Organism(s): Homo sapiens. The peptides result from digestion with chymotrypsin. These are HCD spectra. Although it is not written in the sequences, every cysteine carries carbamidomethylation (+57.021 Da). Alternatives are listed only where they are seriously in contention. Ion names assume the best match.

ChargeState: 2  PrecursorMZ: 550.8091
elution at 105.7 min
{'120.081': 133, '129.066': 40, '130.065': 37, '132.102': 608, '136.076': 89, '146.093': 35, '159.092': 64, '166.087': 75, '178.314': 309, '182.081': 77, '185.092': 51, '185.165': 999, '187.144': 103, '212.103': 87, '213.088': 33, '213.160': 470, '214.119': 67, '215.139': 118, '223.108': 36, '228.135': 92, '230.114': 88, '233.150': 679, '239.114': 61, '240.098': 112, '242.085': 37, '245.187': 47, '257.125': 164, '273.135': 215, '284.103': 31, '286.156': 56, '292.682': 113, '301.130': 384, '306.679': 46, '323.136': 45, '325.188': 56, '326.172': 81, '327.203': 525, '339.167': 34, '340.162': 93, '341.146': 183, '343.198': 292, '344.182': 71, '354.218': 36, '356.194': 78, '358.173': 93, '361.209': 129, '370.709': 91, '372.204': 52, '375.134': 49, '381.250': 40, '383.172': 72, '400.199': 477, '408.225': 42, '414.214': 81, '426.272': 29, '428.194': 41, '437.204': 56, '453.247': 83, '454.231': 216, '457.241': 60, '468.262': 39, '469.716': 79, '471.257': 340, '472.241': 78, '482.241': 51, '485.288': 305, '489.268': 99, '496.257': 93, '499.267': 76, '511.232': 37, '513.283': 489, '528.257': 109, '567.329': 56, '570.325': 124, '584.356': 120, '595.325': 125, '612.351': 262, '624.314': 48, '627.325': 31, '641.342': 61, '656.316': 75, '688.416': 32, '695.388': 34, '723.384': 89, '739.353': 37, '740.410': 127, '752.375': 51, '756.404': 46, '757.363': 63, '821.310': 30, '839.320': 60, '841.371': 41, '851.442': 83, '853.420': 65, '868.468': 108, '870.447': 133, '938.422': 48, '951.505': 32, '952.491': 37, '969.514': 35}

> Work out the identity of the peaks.
185.165 a2
233.150 y2
132.102 y1
327.203 b3
513.283 b4
400.199 internal VNW
213.160 b2
301.130 internal NW
471.257 y4-H2O
485.288 a4
343.198 y3-H2O
612.351 b5
273.135 internal NW-CO
257.125 internal QQ
870.447 y7-H2O
361.209 y3
740.410 b6
595.325 b5-NH3
570.325 y5-H2O
584.356 a5
215.139 y2-H2O
528.257 internal NWVQ
868.468 b7
489.268 y4
358.173 internal QQT
496.257 b4-NH3
340.162 internal QQT-H2O
228.135 internal VQ
723.384 b6-NH3
230.114 internal QT
212.103 internal QT-H2O
851.442 b7-NH3
414.214 internal WVQ
356.194 internal VQQ
472.241 y4-NH3
499.267 internal VNWV
344.182 y3-NH3
214.119 internal VN
159.092 immonium W
457.241 internal VQQT
286.156 internal WV
756.404 y6-H2O
952.491 b8-NH3
969.514 b8
951.505 b8-H2O

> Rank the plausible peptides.
LVNWVQQTL
Confidence: high, 99%
Close rivals: nothing close